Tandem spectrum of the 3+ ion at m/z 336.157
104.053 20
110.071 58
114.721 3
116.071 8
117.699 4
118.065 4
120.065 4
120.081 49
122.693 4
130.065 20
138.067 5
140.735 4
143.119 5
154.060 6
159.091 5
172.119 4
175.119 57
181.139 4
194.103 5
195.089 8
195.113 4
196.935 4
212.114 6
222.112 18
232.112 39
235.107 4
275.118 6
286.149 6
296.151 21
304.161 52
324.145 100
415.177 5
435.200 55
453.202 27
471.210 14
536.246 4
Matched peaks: 104.053 (imm M), 110.071 (imm H), 120.081 (imm F), 159.091 (imm W), 175.119 (y1), 286.149 (y2-H2O), 296.151 (a2), 304.161 (y2), 324.145 (b2), 435.200 (y3), 453.202 (b3-H2O), 471.210 (b3), 536.246 (y4)
What it could be:
1. HWFTMER (98%)
Modified residues: none
Molecular formula: C46H63N13O11S
Share of listed intensity explained: 73%
Cleavages seen: 5 of 6
Source protein: V-type proton ATPase subunit S1 (ATP6AP1, Q15904)
Location: 338-344
Neutral mass: 1005.449 Da

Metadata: Species of origin: Homo sapiens. Sample conditions: material: cultured cells; method: SILAC triplex (light, medium, heavy), Q Exactive HCD DDA; mixed cell types: embryonic stem cells, embryonic stem cell-derived MSC, bone marrow-derived MSC; extract: nuclear protein fraction; fraction: 6. Digestion enzyme: trypsin. Fragmentation method: HCD.